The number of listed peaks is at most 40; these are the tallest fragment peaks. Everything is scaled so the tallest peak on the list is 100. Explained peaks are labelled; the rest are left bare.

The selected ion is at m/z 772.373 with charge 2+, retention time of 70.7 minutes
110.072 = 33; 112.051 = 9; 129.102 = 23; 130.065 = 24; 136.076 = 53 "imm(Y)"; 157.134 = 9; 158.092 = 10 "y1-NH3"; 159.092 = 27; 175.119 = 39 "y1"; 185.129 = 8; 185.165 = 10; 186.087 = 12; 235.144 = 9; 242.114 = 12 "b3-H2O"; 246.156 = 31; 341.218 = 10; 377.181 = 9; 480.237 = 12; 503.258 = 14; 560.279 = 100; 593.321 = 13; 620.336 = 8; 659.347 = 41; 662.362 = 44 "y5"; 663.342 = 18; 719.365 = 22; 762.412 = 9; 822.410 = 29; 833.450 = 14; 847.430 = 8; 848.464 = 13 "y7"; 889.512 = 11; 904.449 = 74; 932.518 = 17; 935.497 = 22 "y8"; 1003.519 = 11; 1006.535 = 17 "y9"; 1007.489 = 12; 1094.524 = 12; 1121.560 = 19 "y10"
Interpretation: GTTYDASSVPIYNR
Reliability: good
Mods: none
Chemical formula: C67H102N18O24
Theoretical neutral mass: 1542.7314 Da
Explained intensity: 26%
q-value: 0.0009
Observed mass: 1542.731 Da
Order not fixed by the main ion series: G1-Y4, S8-V9, P10-N13

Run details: Digest: trypsin. Acquired on Q Exactive HF with HCD.